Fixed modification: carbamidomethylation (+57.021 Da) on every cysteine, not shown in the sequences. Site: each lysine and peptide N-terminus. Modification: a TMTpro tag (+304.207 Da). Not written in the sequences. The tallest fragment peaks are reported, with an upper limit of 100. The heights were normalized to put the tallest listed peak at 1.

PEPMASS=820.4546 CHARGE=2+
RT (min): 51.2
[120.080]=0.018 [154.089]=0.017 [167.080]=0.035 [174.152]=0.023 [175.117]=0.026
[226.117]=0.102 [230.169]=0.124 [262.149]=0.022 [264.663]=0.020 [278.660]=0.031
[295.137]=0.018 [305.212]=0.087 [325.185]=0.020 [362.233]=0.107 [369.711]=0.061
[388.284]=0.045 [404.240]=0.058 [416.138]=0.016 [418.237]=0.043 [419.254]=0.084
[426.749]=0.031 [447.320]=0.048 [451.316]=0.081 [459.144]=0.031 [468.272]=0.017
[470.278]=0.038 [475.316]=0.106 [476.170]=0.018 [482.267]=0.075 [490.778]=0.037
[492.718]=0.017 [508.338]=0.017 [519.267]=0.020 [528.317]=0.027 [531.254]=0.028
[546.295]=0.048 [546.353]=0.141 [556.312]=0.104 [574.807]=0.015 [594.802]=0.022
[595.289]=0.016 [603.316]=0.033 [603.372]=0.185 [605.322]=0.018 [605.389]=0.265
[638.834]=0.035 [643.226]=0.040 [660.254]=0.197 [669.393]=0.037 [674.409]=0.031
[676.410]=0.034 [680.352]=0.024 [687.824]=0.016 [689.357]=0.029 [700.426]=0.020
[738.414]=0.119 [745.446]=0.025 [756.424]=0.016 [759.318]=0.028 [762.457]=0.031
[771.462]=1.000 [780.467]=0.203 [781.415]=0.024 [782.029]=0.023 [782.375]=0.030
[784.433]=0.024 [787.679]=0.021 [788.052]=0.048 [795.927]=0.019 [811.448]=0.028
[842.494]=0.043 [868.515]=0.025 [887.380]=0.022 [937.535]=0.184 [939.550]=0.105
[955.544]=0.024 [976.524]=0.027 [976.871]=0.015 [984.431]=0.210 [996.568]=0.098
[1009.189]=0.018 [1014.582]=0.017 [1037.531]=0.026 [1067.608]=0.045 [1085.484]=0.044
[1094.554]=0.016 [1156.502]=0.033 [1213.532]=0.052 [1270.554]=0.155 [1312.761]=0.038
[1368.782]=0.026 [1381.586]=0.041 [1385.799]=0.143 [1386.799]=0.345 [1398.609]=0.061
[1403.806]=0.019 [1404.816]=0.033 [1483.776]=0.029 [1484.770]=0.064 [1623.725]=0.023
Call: GLAGPPAS[Phospho]PGK
Estimated confidence: 0.99
Other candidates: n/a
Mods: phosphorylation on S8
Molecular formula: C58[13C]14H121N14[15N]4O22P
Theoretical neutral mass: 1638.8992 Da
Explained intensity: 44%
Bond coverage: 9 of 10
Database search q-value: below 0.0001
Protein: NHS-like protein 3 (NHSL3, Q9P206)
Organism: Homo sapiens
Residues the ladder does not order: P6-A7
Assigned peaks: 451.316 = y1, 508.338 = y2, 605.389 = y3, 1037.531 = y7, 519.267 = y7 2+, 1094.554 = y8, 362.233 = b1, 475.316 = b2, 546.353 = b3, 603.372 = b4, 700.426 = b5, 868.515 = b7, 674.409 = y4-H3PO4, 745.446 = y5-H3PO4, 842.494 = y6-H3PO4, 939.550 = y7-H3PO4, 470.278 = y7-H3PO4 2+, 996.568 = y8-H3PO4, 1067.608 = y9-H3PO4, 937.535 = b8-H3PO4, 447.320 = a2, 771.462 = prec-H3PO4 2+, 811.448 = prec-H2O 2+, 226.117 = int AGP, 305.212 = cleaved tag

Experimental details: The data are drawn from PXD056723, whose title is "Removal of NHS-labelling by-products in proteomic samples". Species in the dataset: Homo sapiens and Bos taurus. The sample: strain: Expi293; material: cell line tryptic peptides; treatment: pooled quench conditions; extract: phosphopeptide enriched (Zr IMAC); pooled channels: Tris, hydroxylamine, methylamine quench. The digestion used trypsin. Instrument and fragmentation method: Orbitrap Ascend, HCD.